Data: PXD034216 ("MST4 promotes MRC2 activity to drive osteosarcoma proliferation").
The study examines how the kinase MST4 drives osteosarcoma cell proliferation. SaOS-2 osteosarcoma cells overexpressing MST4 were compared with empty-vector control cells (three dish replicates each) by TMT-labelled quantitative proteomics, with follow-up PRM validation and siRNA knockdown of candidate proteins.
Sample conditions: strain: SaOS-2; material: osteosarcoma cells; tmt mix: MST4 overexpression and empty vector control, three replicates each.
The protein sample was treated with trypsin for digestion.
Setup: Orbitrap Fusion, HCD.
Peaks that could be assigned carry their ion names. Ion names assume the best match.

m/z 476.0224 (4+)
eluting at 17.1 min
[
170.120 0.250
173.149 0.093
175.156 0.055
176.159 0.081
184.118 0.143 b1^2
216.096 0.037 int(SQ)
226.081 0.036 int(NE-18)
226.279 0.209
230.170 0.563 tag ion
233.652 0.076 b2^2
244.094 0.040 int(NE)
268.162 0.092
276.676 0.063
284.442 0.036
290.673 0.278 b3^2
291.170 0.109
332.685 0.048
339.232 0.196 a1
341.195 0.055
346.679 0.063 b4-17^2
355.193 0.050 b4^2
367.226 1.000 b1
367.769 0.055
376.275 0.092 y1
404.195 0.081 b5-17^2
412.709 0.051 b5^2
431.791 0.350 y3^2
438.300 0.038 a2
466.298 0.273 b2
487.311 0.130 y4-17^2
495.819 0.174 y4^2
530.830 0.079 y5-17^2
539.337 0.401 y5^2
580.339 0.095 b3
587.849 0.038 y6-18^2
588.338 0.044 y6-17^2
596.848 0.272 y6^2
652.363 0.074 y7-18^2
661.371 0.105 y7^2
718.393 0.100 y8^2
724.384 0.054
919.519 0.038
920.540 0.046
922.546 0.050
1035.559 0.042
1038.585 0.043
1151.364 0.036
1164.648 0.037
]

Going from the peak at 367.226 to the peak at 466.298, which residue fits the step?
Taking the difference yields 99.072, in agreement with valine (V), residue mass 99.068.

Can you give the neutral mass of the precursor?
1900.060 Da [(m/z − 1.00728) × 4].

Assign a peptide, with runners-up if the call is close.
- (tmt)-HVNEDSQEK(tmt)K(tmt) | 0.99